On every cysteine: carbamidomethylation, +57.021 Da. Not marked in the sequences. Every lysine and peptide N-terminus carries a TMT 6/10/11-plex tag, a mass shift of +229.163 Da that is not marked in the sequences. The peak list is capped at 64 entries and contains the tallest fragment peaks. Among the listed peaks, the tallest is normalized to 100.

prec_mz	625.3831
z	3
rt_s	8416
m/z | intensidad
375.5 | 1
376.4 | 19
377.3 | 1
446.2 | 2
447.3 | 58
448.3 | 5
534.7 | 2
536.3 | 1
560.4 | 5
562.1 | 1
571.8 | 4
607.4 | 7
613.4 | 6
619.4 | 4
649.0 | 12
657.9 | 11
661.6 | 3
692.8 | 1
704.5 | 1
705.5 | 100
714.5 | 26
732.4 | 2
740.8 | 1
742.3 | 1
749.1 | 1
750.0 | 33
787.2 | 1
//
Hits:
* NLLTATLDAATIAK (probable, 90%)
Molecular formula: C78[13C]8H150N18[15N]2O25
Calculated monoisotopic mass: 1873.1290 Da
Error: -0.8 ppm
Share of listed intensity explained: 84%
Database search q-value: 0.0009
Protein: Splicing factor U2AF 50 kDa subunit (PAPYR_10408, A0ABQ8UD87)
Organism: Paratrimastix pyriformis
Order not shown by the fragments: N1-A9
Ion assignments: {"376.4": "y1", "377.3": "y1 isotope", "447.3": "y2", "448.3": "y2 isotope", "560.4": "y3", "571.8": "b9 2+", "607.4": "b10 2+", "619.4": "prec-H2O 3+", "649.0": "b11-H2O 2+", "657.9": "b11 2+", "661.6": "y4", "705.5": "b12-H2O 2+", "750.0": "b13 2+"}

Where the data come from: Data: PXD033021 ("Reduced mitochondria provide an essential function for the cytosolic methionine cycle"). The sample was obtained from Paratrimastix pyriformis. Enzyme used for proteolysis: trypsin. How were the spectra acquired? On Orbitrap Fusion, using CID. Low-resolution MS/MS; allow 0.5 m/z on fragment masses.